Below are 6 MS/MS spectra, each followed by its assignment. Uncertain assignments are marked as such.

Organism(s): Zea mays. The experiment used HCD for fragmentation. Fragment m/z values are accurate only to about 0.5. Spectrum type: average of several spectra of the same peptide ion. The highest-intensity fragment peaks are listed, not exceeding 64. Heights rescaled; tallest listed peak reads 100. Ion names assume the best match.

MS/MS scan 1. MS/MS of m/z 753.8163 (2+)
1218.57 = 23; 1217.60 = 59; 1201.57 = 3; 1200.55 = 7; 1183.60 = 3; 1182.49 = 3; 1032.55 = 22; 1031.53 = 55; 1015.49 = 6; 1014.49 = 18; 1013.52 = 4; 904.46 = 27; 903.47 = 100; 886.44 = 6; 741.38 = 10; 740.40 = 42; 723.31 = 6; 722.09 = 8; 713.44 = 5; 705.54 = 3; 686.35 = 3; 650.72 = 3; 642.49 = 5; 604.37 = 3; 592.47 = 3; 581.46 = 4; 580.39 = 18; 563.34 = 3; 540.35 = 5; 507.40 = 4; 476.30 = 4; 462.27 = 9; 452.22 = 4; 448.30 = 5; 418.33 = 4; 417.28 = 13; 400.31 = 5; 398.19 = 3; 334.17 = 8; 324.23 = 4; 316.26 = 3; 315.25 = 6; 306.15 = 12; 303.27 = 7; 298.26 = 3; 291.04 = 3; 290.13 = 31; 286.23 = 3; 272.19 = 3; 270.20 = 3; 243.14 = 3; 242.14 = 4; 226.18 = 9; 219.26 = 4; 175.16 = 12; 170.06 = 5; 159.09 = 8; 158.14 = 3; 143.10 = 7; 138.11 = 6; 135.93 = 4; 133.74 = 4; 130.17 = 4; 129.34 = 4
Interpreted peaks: 143.10 is b2, 158.14 is y1-NH3, 159.09 is imm W, 175.16 is y1, 272.19 is b3-H2O, 286.23 is y2-NH3, 290.13 is b3, 303.27 is y2, 400.31 is y3-NH3, 417.28 is y3, 418.33 is y3 M+1, 448.30 is a4, 476.30 is b4, 563.34 is y4-NH3, 580.39 is y4, 581.46 is y4 M+1, 604.37 is b5, 740.40 is y5, 741.38 is y5 M+1, 886.44 is y6-NH3, 903.47 is y6, 904.46 is y6 M+1, 1013.52 is y7-H2O, 1014.49 is y7-NH3, 1015.49 is y7-NH3 M+1, 1031.53 is y7, 1032.55 is y7 M+1, 1200.55 is y8-NH3, 1201.57 is y8-NH3 M+1, 1217.60 is y8, 1218.57 is y8 M+1
Plausible peptides:
* AAM(+15.99)WQYC(+57.02)YNQR	secure
Molecular formula: C65H91N19O19S2
Matched intensity: 77%
Cleavages seen: 9 of 10
Order not shown by the fragments: none

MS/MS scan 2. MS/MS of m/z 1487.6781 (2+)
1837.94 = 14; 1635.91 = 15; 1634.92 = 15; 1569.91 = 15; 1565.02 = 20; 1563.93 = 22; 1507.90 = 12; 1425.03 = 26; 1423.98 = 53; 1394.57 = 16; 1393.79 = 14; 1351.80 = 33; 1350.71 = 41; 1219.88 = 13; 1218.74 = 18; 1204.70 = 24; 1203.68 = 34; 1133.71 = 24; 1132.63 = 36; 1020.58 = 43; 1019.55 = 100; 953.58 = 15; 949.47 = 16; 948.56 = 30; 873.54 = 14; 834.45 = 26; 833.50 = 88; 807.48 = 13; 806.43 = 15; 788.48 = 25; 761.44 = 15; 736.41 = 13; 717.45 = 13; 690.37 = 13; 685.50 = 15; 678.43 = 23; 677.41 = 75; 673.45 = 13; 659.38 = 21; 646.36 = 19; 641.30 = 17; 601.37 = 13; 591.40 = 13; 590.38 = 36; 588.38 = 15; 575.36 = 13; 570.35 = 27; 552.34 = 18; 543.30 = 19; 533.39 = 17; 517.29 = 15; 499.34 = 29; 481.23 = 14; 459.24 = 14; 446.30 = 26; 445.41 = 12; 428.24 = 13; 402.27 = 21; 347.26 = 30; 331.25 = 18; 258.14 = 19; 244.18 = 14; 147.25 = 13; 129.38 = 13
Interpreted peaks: 147.25 is y1, 258.14 is y2-H2O, 347.26 is y3, 533.39 is y4, 570.35 is b7-H2O, 588.38 is b7, 590.38 is y5, 591.40 is y5 M+1, 641.30 is b8-H2O, 659.38 is b8, 677.41 is y6, 678.43 is y6 M+1, 788.48 is b9-H2O, 806.43 is b9, 833.50 is y8, 834.45 is y8 M+1, 948.56 is y9, 949.47 is y9 M+1, 953.58 is b10, 1019.55 is y10, 1020.58 is y10 M+1, 1132.63 is y11, 1133.71 is y11 M+1, 1203.68 is y12, 1204.70 is y12 M+1, 1350.71 is y13, 1351.80 is y13 M+1, 1394.57 is b15-NH3, 1563.93 is y16, 1565.02 is y16 M+1, 1634.92 is y17, 1635.91 is y17 M+1
Plausible peptides:
* AASGGEDAFFANSDAGGVFAIADGVSGWAEK	secure
Molecular formula: C131H188N34O46
Matched intensity: 63%
Cleavages seen: 17 of 30
Order not shown by the fragments: A1-D7, A11-D14, G16-V18, G24-V25, A29-E30

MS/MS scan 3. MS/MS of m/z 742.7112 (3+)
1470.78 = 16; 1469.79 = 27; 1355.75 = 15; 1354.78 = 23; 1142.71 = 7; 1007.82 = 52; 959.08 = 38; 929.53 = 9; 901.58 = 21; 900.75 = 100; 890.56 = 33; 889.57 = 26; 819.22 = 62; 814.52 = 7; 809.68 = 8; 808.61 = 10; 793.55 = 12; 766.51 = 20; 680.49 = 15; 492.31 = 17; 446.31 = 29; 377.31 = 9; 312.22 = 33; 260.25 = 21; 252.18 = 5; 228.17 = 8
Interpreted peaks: 260.25 is y2, 312.22 is b3, 446.31 is y3, 819.22 is y14++, 890.56 is b16++, 900.75 is y15++, 1007.82 is y17++
Plausible peptides:
* DPVDYGRPPNEVNLVDWLK	probable
Molecular formula: C101H152N26O31
Matched intensity: 53%
Cleavages seen: 6 of 18
Order not shown by the fragments: D1-P2, G6-D16, L18-K19

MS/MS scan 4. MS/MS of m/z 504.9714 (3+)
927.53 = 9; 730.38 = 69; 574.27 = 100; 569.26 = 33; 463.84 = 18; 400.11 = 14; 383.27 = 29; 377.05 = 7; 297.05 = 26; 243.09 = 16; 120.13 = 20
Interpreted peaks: 383.27 is b8-H2O++, 463.84 is y10-H2O++, 569.26 is b6, 574.27 is y6, 730.38 is y8, 927.53 is y10-NH3
Plausible peptides:
* ALGVDILTGVGTIVGK	uncertain

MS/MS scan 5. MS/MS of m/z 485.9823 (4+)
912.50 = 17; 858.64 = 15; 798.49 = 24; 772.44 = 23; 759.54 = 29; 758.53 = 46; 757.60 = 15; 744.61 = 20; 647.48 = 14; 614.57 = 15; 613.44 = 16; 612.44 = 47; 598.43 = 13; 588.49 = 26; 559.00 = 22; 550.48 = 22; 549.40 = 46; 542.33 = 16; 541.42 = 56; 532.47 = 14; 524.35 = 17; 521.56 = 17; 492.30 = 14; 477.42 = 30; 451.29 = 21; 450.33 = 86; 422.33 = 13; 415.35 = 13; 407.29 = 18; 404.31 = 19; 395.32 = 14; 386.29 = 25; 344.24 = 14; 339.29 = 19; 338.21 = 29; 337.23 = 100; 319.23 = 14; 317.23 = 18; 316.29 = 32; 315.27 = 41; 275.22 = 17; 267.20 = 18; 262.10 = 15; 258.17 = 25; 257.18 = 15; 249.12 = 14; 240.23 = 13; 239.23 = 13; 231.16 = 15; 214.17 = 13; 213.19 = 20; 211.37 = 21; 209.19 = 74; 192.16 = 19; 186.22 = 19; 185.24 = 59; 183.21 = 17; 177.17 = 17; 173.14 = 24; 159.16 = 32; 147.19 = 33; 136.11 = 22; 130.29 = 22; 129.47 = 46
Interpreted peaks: 147.19 is y1, 159.16 is imm W, 209.19 is b2, 258.17 is y2-NH3, 275.22 is y2, 319.23 is b3-H2O, 337.23 is b3, 386.29 is y3-H2O, 404.31 is y3, 422.33 is a4, 450.33 is b4, 451.29 is b4 M+1, 524.35 is y4-NH3, 541.42 is y4, 542.33 is y4 M+1, 549.40 is b5, 550.48 is b5 M+1, 559.00 is y9++, 612.44 is y5, 613.44 is y5 M+1, 798.49 is y6, 912.50 is y7
Plausible peptides:
* AHQLVM(+15.99)EGFNWAHEQK	secure
Molecular formula: C86H125N25O25S
Matched intensity: 45%
Cleavages seen: 12 of 15
Order not shown by the fragments: A1-H2, M6-E7, G8-F9

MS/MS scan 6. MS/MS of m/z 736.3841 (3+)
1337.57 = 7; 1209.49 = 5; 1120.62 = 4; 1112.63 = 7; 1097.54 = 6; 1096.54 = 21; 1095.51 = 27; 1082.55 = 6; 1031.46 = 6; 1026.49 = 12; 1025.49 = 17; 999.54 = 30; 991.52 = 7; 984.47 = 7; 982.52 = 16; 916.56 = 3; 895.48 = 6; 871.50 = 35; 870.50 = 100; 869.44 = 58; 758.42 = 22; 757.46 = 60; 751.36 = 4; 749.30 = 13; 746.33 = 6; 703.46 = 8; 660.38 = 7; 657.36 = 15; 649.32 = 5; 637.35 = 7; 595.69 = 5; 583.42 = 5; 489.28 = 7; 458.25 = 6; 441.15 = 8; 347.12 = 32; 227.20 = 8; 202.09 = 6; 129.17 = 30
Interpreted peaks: 347.12 is b3, 595.69 is b12-H2O++, 660.38 is b13-H2O++, 746.33 is b8, 757.46 is y6, 758.42 is y6 M+1, 870.50 is y7, 871.50 is y7 M+1, 982.52 is y8-NH3, 999.54 is y8, 1095.51 is b11, 1096.54 is b11 M+1, 1112.63 is y9, 1337.57 is b13
Plausible peptides:
* AM(+15.99)KPGGTSYADLELLVQEIR	probable
Molecular formula: C96H159N25O32S
Matched intensity: 59%
Cleavages seen: 6 of 19
Order not shown by the fragments: A1-K3, P4-S8, Y9-D11, L15-R20